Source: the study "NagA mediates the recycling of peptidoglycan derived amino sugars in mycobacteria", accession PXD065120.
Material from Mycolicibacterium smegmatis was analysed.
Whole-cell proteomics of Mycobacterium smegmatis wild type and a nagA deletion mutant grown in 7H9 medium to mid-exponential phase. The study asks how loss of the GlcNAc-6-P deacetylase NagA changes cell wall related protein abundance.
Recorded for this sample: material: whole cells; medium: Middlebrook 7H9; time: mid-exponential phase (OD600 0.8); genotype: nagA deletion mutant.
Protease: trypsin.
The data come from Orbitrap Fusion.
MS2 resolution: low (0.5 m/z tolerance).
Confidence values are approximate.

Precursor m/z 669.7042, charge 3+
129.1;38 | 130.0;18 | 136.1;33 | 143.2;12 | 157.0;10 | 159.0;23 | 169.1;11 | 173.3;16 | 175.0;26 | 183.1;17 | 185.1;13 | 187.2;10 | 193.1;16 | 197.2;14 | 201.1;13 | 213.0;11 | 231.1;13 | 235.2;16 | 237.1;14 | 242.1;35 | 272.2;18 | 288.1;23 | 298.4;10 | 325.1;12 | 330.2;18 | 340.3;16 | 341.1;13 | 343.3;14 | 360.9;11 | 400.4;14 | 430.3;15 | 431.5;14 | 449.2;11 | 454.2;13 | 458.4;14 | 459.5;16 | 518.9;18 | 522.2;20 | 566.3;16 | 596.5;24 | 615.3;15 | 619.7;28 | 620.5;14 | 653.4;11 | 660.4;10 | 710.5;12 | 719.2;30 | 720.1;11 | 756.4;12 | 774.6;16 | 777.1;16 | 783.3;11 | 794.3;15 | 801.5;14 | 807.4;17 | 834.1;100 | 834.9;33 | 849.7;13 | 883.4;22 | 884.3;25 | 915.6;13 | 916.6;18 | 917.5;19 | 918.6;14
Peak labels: 175.0 = y1, 915.6 = y8, 458.4 = y8++, 719.2 = y13++, 834.1 = y15++, 883.4 = y16++, 129.1 = b2, 242.1 = b3, 783.3 = y14++ or y7-NH3
Assignment: AGLVTEVVAHDDLLTAARR
Estimated confidence: confident
Modified residues: none | Calculated monoisotopic mass: 2006.0909 Da | Explained intensity: 25% | Bond coverage: 6 of 18 | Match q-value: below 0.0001 | Residues whose order the peaks leave open: A1-G2, T5-E6, V7-D11, D12-R18